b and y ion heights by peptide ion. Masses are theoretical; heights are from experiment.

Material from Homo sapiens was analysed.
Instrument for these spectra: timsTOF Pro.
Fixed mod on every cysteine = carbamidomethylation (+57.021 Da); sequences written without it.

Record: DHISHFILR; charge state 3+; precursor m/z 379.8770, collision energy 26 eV
253.093	68	b2+
288.203	99	y2+
343.211	36	y5++
366.177	34	b3+
401.287	100	y3+
453.209	27	b4+
548.355	69	y4+
590.268	24	b5+
685.414	20	y5+
772.446	13	y6+
885.531	12	y7+

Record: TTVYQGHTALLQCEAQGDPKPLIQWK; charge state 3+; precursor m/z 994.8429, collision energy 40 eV
333.192	42	y2+
461.251	52	y3+
505.313	100	y8++
574.335	10	y4+
591.338	69	y10++
657.346	60	b12++
687.419	21	y5+
690.885	34	y12++
784.472	62	y6+
787.373	54	b7+
888.421	9	b8+
899.451	42	y15++
912.567	38	y7+
987.455	49	b18++
1009.619	41	y8+
1012.535	85	y17++
1048.054	20	y18++
1072.542	25	b10+
1098.578	96	y19++
1124.646	31	y9+
1181.668	43	y10+
1259.647	100	y22++
1325.668	21	b24++
1418.708	41	b25++

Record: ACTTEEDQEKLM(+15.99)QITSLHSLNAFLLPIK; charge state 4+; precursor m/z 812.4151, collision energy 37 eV
232.075	68	b2+
260.197	79	y2+
357.250	81	y3+
434.170	85	b4+
470.334	100	y4+
726.803	90	b12++
801.523	13	y7+
915.566	63	y8+
1028.087	46	y18++
1156.656	69	y20++
1342.720	29	y23++
1407.241	86	y24++

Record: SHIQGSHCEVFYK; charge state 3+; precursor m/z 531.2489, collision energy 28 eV
225.098	56	b2+
310.176	39	y2+
338.182	87	b3+
454.196	68	b8++
457.245	56	y3+
466.241	40	b4+
491.726	49	y7++
518.717	100	b9++
523.262	58	b5+
535.242	83	y8++
556.313	35	y4+
563.753	46	y9++
568.251	82	b10++
610.294	32	b6+
627.782	79	y10++
641.785	63	b11++
684.324	62	y11++
685.356	38	y5+
747.353	37	b7+
845.386	41	y6+
907.384	47	b8+
982.445	19	y7+
1036.427	51	b9+
1069.477	9	y8+
1135.495	44	b10+
1254.557	25	y10+

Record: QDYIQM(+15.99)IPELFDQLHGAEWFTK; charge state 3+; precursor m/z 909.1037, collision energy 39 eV
244.093	16	b2+
248.160	57	y2+
395.229	51	y3+
407.156	100	b3+
488.238	46	y8++
520.240	37	b4+
544.780	45	y9++
581.308	61	y4+
648.299	40	b5+
666.323	43	y11++
710.351	23	y5+
739.857	43	y12++
781.388	26	y6+
795.334	35	b6+
796.399	32	y13++
838.409	19	y7+
860.920	54	y14++
908.418	24	b7+
909.446	63	y15++
965.989	59	y16++
975.468	35	y8+
1039.506	62	y17++
1088.552	6	y9+
1103.536	34	y18++
1134.514	32	b9+
1160.078	38	y19++
1166.041	18	b19++
1216.611	12	y10+
1241.609	12	y20++
1247.598	24	b10+
1331.638	7	y11+
1478.706	18	y12+

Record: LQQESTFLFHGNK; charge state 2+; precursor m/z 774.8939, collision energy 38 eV
242.150	100	b2+
261.156	54	y2+
318.177	16	y3+
370.208	54	b3+
455.236	85	y4+
499.251	14	b4+
586.283	17	b5+
602.305	54	y5+
687.331	41	b6+
715.389	56	y6+
834.399	15	b7+
862.457	32	y7+
963.505	36	y8+
1050.537	97	y9+
1094.552	6	b9+
1179.579	9	y10+
1231.611	28	b10+
1307.638	22	y11+
1402.675	20	b12+
1435.696	15	y12+

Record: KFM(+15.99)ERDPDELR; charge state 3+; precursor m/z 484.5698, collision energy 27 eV
276.171	73	b2+
288.203	43	y2+
417.246	45	y3+
450.730	62	y7++
515.252	23	y8++
518.232	59	b8++
532.273	55	y4+
588.769	46	y9++
629.325	100	y5+
662.304	53	y10++

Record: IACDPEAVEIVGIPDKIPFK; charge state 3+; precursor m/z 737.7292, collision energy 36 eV
294.181	24	y2+
345.159	23	b3+
391.234	78	y3+
422.750	64	y7++
460.186	28	b4+
504.318	45	y4+
632.413	6	y5+
678.400	33	y12++
686.281	17	b6+
727.935	49	y13++
747.440	14	y6+
757.319	60	b7+
763.453	6	y14++
844.493	52	y7+
856.387	34	b8+
876.501	100	y16++
934.014	25	y17++
957.577	27	y8+
985.430	39	b9+
1014.030	44	y18++
1014.598	24	y9+
1049.548	46	y19++
1113.667	33	y10+
1226.751	24	y11+
1254.604	11	b12+

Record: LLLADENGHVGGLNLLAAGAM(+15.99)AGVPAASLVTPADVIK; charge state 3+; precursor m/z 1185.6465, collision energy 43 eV
641.374	67	y13++
642.382	40	y6+
743.430	53	y7+
754.938	44	y16++
758.910	64	b15++
815.452	65	b16++
842.498	42	y8+
850.970	87	b17++
863.974	49	y18++
886.489	43	b18++
950.518	63	b20++
963.489	26	b9+
1059.554	70	b22++
1062.558	100	b10+
1088.065	48	b23++
1137.599	82	b24++
1186.126	79	b25++
1281.741	40	y13+
1289.685	58	b13+

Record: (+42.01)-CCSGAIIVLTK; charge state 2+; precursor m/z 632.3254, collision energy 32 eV
248.160	64	y2+
361.245	88	y3+
363.079	19	b2+
450.111	60	b3+
460.313	65	y4+
507.133	51	b4+
573.397	52	y5+
578.170	100	b5+
686.481	50	y6+
691.254	75	b6+
757.518	56	y7+
804.338	45	b7+
814.540	42	y8+
901.572	97	y9+
903.406	11	b8+
1016.490	26	b9+
1061.602	10	y10+

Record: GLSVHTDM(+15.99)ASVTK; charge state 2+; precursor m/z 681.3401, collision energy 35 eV
248.160	95	y2+
258.145	37	b3+
347.229	53	y3+
434.261	63	y4+
494.272	100	b5+
505.298	47	y5+
595.320	53	b6+
652.333	45	y6+
767.360	57	y7+
857.382	23	b8+
868.408	71	y8+
928.419	20	b9+
1005.467	73	y9+
1015.451	54	b10+
1114.520	48	b11+
1215.567	51	b12+

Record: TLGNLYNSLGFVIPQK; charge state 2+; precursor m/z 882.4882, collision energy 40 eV
272.160	34	b3+
372.224	100	y3+
386.203	40	b4+
485.308	48	y4+
499.287	81	b5+
584.377	16	y5+
662.351	14	b6+
776.394	10	b7+
788.466	27	y7+
901.551	25	y8+
976.510	30	b9+
988.583	11	y9+
1102.625	32	y10+
1180.600	7	b11+
1265.689	22	y11+
1279.668	26	b12+
1378.773	23	y12+

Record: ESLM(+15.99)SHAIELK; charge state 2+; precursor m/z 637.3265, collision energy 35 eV
260.197	75	y2+
330.166	43	b3+
389.239	74	y3+
477.201	51	b4+
502.324	73	y4+
573.361	37	y5+
710.420	21	y6+
772.329	48	b7+
797.452	100	y7+
885.413	42	b8+
944.487	21	y8+
1014.456	29	b9+